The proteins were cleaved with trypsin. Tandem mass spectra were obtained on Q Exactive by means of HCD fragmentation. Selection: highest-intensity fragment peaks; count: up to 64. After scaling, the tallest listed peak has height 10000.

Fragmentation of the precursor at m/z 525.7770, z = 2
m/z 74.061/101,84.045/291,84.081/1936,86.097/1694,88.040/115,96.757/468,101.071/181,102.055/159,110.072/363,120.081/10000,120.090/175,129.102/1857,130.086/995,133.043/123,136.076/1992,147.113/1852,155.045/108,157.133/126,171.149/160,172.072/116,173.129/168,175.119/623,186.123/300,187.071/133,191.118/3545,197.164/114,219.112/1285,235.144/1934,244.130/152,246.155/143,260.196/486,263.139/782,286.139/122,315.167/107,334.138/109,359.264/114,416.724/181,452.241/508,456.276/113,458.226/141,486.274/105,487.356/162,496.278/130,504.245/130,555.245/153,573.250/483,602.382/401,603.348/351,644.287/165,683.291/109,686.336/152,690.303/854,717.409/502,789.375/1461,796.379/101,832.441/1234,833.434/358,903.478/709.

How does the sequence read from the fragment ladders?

Precursor at m/z 525.7770 and 2+, hence neutral mass 1049.539 Da.

From a start of water plus a proton (19.018), the y ions read from the C-terminal end:
y1 147.113: +128.095 = K
y2 260.196: +113.083 = L/I
y3 359.264: +99.068 = V
y4 487.356: +128.092 = K
y5 602.382: +115.026 = D
y6 717.409: +115.027 = D
y7 832.441: +115.032 = D
y8 903.478: +71.037 = A
Intact peptide (MH+) less the final y ion: 147.07 = F

In the b series, reading runs from the N-terminus and begins at a proton (1.007):
b2 219.112: +218.105 = maybe A + F; order not shown
b3 334.138: +115.026 = D

The matched sequence, FADDDKVLK, has a theoretical mass of 1049.539 Da. The masses do not tell L from I, so that choice is not read from the ladders.

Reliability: 0.99
Matched peaks:
mz,ion
120.081,Imm-F
191.118,a2
84.081,Imm-K-NH3
129.102,y1-H2O
147.113,y1
86.097,Imm-L/I
219.112,b2
832.441,y7
130.086,y1-NH3
903.478,y8
452.241,y8++
717.409,y6
260.196,y2
602.382,y5
416.724,y7++
487.356,y4
244.130,int. DK
458.226,int. DDKV
187.071,int. AD
88.040,Imm-D
359.264,y3
334.138,b3